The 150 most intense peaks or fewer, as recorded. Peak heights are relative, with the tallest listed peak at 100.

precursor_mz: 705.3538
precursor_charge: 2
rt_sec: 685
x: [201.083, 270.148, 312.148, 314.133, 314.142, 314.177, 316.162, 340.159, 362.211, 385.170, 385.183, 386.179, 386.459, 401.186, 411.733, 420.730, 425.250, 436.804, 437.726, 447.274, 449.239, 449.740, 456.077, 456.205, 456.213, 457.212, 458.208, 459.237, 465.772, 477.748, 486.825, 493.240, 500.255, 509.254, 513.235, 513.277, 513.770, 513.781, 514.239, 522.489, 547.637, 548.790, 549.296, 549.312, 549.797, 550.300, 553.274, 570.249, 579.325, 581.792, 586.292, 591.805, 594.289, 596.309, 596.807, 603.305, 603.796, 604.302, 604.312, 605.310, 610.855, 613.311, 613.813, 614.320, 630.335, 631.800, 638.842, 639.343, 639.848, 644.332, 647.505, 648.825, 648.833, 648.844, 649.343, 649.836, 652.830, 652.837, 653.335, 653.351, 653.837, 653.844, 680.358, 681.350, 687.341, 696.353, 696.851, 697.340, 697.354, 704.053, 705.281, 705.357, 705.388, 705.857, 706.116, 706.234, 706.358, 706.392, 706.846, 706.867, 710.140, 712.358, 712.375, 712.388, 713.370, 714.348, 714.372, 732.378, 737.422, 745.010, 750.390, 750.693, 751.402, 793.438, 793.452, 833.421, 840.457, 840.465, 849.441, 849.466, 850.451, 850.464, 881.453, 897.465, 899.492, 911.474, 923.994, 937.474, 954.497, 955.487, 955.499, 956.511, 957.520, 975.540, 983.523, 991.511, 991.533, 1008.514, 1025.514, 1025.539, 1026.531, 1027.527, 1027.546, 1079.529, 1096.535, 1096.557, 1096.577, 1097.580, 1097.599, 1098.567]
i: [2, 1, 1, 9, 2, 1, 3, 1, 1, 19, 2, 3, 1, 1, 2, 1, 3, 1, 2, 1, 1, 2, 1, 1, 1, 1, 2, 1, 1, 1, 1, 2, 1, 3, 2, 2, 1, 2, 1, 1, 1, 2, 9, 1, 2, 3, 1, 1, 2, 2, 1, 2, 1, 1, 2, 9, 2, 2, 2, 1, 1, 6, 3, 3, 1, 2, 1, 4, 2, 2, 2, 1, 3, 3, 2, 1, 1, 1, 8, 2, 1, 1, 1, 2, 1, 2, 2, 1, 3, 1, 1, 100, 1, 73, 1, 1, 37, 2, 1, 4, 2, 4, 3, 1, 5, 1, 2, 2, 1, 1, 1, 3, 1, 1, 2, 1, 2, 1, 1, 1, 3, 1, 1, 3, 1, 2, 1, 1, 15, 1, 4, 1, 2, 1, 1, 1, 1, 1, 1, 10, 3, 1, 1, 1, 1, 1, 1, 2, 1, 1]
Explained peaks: 705.357 prec++ | 705.857 prec++ iso1 | 706.358 prec++ iso2 | 385.170 b4+ | 954.497 y9+ | 1025.539 y10+ | 314.133 b3+ | 549.296 y5+ | 603.305 b12++ | 613.311 y12++ | 955.499 y9+ iso1 | 712.358 y6+ | 614.320 y12++ iso2 | 613.813 y12++ iso1 | 550.300 y5+ iso1 | 648.833 y13++ | 509.254 b10++ | 697.354 prec-H2O++ iso2 | 897.465 y8+ | 513.277 y10++ | 513.235 b6+ | 696.353 prec-H2O++ | 696.851 prec-H2O++ iso1 | 548.790 y11++ | 840.457 y7+ | 513.781 y10++ iso1 | 411.733 y7-H2O++ | 644.332 b13-NH3++ | 477.748 y9++ | 500.255 b10-H2O++ | 456.205 b5+ | 937.474 y9-NH3+ | 652.830 b13++ | 449.239 y8++ | 956.511 y9+ iso2 | 594.289 b12-H2O++ | 1008.514 y10-NH3+ | 420.730 y7++ | 570.249 b7+ | 1096.577 y11+ | 1079.529 y11-NH3+
Peptide: (ac)-AAEAAGGKYRSTVS
Match confidence: confident
Competing matches: nothing close
Modifications: acetylation on the N-terminus; Chemical formula: C59H96N18O22; Calculated monoisotopic mass: 1408.6947 Da; Explained intensity: 67%; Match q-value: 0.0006; Neutral mass: 1408.693 Da

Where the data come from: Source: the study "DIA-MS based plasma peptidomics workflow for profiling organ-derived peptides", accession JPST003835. Origin (species): Mus musculus. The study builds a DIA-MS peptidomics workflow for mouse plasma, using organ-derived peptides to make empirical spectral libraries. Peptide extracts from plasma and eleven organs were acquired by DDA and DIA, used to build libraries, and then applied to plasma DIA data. The sample: material: hippocampus; extract: endogenous peptide extract. There was no protease digestion in this experiment. Run on timsTOF HT.